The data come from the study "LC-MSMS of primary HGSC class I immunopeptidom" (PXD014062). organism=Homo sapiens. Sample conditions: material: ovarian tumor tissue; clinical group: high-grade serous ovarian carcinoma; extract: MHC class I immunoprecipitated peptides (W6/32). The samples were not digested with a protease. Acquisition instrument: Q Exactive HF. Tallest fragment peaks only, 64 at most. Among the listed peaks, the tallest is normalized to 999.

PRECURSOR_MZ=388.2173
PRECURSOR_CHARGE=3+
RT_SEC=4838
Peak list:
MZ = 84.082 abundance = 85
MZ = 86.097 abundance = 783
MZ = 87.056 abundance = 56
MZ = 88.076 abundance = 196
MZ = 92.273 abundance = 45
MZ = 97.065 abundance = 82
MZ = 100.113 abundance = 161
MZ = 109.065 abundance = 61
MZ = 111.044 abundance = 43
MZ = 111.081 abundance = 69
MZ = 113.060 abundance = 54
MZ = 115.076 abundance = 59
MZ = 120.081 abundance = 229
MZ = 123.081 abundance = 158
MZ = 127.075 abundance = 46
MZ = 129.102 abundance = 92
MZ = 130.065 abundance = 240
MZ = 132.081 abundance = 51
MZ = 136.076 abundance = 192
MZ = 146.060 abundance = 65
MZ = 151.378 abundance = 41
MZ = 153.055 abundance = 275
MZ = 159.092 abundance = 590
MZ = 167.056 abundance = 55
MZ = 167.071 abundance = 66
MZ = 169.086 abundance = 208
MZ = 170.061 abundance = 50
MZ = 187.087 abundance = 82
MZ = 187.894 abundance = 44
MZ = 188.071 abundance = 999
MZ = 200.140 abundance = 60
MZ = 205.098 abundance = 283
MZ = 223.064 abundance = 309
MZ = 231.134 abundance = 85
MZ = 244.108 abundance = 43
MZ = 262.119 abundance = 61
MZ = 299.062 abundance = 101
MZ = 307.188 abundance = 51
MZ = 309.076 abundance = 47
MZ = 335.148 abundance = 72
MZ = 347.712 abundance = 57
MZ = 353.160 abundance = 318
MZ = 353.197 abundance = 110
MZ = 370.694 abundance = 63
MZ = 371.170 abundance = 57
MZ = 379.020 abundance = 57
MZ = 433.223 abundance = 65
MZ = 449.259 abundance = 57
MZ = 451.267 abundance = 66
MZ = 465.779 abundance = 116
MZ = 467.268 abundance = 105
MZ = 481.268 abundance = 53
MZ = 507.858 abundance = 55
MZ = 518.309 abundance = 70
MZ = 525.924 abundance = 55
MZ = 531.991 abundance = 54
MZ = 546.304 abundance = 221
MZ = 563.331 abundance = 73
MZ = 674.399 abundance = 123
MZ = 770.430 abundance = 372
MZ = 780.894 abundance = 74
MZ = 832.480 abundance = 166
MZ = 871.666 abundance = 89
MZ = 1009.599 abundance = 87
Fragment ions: 84.082 -> K-NH3 immonium, 86.097 -> L/I immonium, 87.056 -> N immonium, 120.081 -> F immonium, 159.092 -> W immonium, 187.087 -> y1-H2O, 205.098 -> y1, 244.108 -> y2-H2O, 262.119 -> y2, 433.223 -> b3, 451.267 -> b7++, 518.309 -> a4, 546.304 -> b4, 674.399 -> b5, 770.430 -> b6-H2O
Likeliest peptide: ERFLKNIGW, confident
PTMs: none; Calculated monoisotopic mass: 1161.6295 Da; Precursor error: +0.5 ppm; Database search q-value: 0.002; Protein's organism: Homo sapiens; Neutral mass: 1161.630 Da; Residues the ladder does not order: E1-F3, N6-I7